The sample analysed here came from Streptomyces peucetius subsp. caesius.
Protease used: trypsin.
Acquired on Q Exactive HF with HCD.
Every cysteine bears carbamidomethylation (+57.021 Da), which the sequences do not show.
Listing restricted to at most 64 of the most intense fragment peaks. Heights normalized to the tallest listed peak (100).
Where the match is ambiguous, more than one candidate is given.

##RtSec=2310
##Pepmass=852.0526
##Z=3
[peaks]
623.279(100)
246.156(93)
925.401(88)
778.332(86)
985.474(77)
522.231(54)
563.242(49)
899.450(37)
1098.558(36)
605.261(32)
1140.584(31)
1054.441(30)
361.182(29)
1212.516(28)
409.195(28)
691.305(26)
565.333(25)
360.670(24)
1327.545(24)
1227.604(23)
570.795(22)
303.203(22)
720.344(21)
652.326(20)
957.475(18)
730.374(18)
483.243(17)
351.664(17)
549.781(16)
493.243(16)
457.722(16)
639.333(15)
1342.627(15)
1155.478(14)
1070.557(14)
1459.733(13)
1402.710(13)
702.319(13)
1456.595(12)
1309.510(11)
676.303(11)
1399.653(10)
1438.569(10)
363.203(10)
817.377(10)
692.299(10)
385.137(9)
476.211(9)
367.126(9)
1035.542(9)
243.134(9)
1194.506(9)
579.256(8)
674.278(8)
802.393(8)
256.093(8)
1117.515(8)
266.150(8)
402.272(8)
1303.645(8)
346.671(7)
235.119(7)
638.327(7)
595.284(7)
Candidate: RSYDTPPPALEDGTEFSQSDDAR
P(correct): 0.99
Modifications: none
Formula: C107H160N30O43
Mass error: +4.1 ppm
Share of listed intensity explained: 74%
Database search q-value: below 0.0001
Peaks accounted for:
- 243.134: int LE
- 246.156: y2+
- 266.150: int PPA
- 351.664: b6-H2O++
- 360.670: b6++
- 361.182: y3+
- 363.203: int PPPA
- 409.195: b7++
- 457.722: b8++
- 476.211: y4+
- 493.243: b9++
- 522.231: b4+
- 549.781: b10++
- 563.242: y5+
- 595.284: a5+
- 605.261: b5-H2O+
- 623.279: b5+
- 674.278: y6-NH3+
- 691.305: y6+
- 702.319: b6-H2O+
- 778.332: y7+
- 817.377: b7+
- 925.401: y8+
- 957.475: a9+
- 985.474: b9+
- 1054.441: y9+
- 1070.557: a10+
- 1098.558: b10+
- 1155.478: y10+
- 1194.506: y11-H2O+
- 1212.516: y11+
- 1227.604: b11+
- 1309.510: y12-H2O+
- 1327.545: y12+
- 1342.627: b12+
- 1399.653: b13+
- 1438.569: y13-H2O+
- 1456.595: y13+
Probable co-eluting peptide: ALKPHLLGSEVM[+15.9949]GSMSPYGVGGGHR (3+), giving y5+ 483.243, y7+ 639.333, y8+ 802.393, y9+ 899.450, y11+ 1117.515